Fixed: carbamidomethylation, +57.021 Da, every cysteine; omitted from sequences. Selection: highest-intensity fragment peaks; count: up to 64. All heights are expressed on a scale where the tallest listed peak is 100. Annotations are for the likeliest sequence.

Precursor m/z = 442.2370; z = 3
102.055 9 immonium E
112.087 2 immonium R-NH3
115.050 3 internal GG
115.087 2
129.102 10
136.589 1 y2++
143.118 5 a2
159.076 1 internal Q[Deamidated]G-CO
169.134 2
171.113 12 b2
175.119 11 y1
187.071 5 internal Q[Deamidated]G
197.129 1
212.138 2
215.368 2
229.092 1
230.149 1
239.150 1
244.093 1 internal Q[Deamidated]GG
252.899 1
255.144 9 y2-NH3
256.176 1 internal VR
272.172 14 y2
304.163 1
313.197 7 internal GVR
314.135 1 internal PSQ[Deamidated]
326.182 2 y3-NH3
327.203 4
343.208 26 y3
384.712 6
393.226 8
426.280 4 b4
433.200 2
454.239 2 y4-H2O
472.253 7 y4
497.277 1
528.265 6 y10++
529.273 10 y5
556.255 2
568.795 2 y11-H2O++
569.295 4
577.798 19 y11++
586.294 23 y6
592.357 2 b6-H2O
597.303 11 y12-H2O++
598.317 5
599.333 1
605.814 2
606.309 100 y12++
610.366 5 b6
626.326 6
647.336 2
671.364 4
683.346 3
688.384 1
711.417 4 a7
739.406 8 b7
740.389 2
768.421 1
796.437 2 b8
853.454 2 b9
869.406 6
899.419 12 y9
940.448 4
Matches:
- LGVRPSQ[Deamidated]GGEAPR	0.99
Modified residues: deamidation on Q7
Monoisotopic mass: 1323.6895 Da
Mass error: -0.3 ppm
Intensity explained: 79%
Bond coverage: 11 of 12
From protein: Fibronectin (FN1, P02751)
Protein positions: 1117-1129
Taxon: Homo sapiens
Measured neutral mass: 1323.689 Da
Order taken from the database: P5-S6

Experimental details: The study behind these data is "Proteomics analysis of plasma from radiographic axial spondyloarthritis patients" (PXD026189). The sample was obtained from Homo sapiens. Sample conditions: material: depleted plasma; time: baseline; treatment: none (pre-treatment); clinical group: axial spondyloarthritis, non-responder. enzyme=trypsin. The instrument used was Q Exactive HF.